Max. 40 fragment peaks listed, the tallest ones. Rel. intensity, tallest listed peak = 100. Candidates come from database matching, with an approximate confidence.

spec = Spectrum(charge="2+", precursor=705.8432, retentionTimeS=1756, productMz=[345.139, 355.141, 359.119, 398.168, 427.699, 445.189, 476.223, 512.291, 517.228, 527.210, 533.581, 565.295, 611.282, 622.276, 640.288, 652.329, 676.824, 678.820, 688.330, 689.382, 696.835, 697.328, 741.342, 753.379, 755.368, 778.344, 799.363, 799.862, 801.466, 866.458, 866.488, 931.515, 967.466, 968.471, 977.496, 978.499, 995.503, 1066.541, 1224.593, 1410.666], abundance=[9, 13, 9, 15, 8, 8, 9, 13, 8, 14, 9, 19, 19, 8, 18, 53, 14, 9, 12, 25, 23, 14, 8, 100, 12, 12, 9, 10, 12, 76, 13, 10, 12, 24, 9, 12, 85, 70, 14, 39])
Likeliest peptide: GEGTAELTSGM[+15.9949]ITK - 0.99
Modified residues: oxidation on M11; Matched intensity: 69%; Backbone bonds with an ion: 7 of 13; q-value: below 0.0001
Explained peaks:
565.295,y5
652.329,y6
753.379,y7
866.458,y8
995.503,y9
1066.541,y10
1224.593,y12
345.139,b4
689.382,y7-CH4SO
977.496,y9-H2O
398.168,b5-H2O
527.210,b6-H2O
640.288,b7-H2O
741.342,b8-H2O
696.835,parent-H2O++
697.328,parent-NH3++
1410.666,parent

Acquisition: The proteins had been digested by trypsin. MS used: timsTOF Pro.